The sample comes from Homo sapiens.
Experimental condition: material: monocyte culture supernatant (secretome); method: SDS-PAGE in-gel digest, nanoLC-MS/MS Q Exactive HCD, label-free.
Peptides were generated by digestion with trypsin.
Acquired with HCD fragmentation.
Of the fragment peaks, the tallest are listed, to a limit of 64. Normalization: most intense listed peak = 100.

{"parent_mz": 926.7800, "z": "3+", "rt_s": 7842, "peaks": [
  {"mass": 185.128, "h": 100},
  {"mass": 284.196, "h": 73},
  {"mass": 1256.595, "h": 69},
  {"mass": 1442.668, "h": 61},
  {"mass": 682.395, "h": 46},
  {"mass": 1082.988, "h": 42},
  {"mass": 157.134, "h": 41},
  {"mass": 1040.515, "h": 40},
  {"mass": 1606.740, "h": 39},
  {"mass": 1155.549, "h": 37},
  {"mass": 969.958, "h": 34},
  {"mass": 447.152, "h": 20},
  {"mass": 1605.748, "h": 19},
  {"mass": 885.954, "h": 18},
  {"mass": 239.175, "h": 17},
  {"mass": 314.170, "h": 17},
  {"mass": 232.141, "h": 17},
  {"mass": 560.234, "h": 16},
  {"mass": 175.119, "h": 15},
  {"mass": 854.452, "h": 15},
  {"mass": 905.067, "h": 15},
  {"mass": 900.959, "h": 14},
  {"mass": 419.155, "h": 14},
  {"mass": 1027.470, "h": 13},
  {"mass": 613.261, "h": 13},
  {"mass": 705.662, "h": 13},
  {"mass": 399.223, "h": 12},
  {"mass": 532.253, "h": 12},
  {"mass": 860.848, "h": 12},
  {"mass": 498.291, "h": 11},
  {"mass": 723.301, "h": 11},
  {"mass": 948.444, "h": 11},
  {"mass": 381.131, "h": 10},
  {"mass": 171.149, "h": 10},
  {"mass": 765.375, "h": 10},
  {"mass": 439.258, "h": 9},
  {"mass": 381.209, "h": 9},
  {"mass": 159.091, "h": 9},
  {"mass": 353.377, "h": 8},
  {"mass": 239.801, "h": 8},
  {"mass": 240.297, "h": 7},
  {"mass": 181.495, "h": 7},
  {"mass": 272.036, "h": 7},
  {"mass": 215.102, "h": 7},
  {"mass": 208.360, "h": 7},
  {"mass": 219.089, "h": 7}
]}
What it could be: {"ALVVDVQN[Deamidated]GYLYWTDWGDHSLIGR": "strong, 90%"}
Mods: deamidation on N8 | Chemical formula: C128H184N32O38 | Theoretical neutral mass: 2777.3449 Da | Precursor mass error: -9.6 ppm | Species: Homo sapiens | Neutral mass: 2777.318 Da | Stretches of unproven order: A1-L2, V4-D5, V6-Q7, G9-L11, G17-D18, H19-I22
Ions assigned: {"y1": 175.119, "y2": 232.141, "y6": 682.395, "y8": 854.452, "y9": 1040.515, "y10": 1155.549, "y11": 1256.595, "y12": 1442.668, "y13": 1605.748, "y16++": 969.958, "y17++": 1027.470, "b2": 185.128, "b3": 284.196, "b5": 498.291, "y18-NH3++": 1082.988, "a2": 157.134, "internal VD": 215.102, "internal VVD": 314.170, "imm. W": 159.091}